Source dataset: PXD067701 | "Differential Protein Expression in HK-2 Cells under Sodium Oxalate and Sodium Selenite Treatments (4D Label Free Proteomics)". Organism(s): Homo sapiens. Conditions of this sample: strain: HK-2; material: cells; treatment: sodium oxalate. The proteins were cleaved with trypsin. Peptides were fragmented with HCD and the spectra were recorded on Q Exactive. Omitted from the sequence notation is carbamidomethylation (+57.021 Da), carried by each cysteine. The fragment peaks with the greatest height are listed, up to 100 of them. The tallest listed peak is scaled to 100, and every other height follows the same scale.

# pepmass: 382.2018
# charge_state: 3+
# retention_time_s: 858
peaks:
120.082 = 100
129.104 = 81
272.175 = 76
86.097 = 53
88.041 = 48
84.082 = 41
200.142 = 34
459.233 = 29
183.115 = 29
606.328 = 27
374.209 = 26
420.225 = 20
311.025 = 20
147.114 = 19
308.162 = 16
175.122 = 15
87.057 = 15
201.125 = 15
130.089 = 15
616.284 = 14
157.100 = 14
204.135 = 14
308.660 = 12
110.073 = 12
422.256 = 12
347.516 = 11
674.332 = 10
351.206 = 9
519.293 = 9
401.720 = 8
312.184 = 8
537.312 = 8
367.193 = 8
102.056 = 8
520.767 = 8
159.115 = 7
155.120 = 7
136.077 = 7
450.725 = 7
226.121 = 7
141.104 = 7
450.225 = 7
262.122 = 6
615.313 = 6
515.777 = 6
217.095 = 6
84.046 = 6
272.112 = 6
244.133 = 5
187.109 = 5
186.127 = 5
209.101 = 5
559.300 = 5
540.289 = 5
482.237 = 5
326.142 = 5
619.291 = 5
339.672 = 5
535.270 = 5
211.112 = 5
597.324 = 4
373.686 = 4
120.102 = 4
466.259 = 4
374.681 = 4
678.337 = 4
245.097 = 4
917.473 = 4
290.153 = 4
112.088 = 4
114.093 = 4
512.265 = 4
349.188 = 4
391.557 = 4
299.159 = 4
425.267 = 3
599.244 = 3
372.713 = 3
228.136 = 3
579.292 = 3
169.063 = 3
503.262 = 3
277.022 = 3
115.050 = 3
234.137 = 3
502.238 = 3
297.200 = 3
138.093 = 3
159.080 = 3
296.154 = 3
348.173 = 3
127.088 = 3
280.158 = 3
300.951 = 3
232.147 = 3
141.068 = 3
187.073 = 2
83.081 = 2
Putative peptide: NIDKDHAFGK
Assignment confidence: 99%
Modifications: none
Formula: C50H77N15O16
Share of listed intensity explained: 49%
Backbone bonds with an ion: 8 of 9
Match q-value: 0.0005
Observed mass: 1143.584 Da
Residues the ladder does not order: H6-A7
Fragment ions: y(1) at 147.11, y(2) at 204.14, y(3) at 351.21, y(5) at 559.30, y(5)++ at 280.16, y(6) at 674.33, y(7)++ at 401.72, y(8) at 917.47, y(8)++ at 459.23, y(9)++ at 515.78, b(2) at 228.14, y(1)-H2O at 129.10, y(1)-NH3 at 130.09, y(2)-H2O at 186.13, y(2)-NH3 at 187.11, y(8)-H2O++ at 450.23, y(8)-NH3++ at 450.73, b(2)-NH3 at 211.11, b(3)-NH3 at 326.14, a(1) at 87.06, a(2) at 200.14, immonium K-NH3 at 84.08, immonium L/I at 86.10, immonium D at 88.04, immonium H at 110.07, immonium F at 120.08